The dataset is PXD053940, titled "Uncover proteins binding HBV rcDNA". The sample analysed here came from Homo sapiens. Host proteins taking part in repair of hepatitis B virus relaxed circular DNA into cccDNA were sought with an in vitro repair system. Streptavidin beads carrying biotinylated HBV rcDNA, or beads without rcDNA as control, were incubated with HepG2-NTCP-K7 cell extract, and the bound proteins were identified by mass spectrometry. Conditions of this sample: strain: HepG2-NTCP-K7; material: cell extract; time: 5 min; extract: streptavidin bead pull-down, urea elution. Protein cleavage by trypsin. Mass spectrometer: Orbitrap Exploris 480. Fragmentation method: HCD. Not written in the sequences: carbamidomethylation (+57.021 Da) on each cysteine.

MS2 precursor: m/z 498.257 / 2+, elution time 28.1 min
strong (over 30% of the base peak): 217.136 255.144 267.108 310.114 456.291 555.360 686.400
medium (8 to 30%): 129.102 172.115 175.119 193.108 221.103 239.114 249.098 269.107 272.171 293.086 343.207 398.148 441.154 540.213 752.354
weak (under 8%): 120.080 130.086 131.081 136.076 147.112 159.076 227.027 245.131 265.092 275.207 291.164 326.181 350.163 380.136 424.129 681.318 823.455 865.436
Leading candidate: (+43.01)-EHMVLAPR
Probability correct: 90%
Mods: carbamylation on the N-terminus
Theoretical neutral mass: 994.5018 Da
Matched intensity: 59%
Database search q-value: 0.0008
Taxon: Homo sapiens
Residues whose order the peaks leave open: none
Peak labels:
ion	m/z
y1	175.119
y2-NH3	255.144
HM internal	269.107
y2	272.171
b2	310.114
y3-NH3	326.181
y3	343.207
b3	441.154
y4	456.291
y5	555.360
y6	686.400
y7	823.455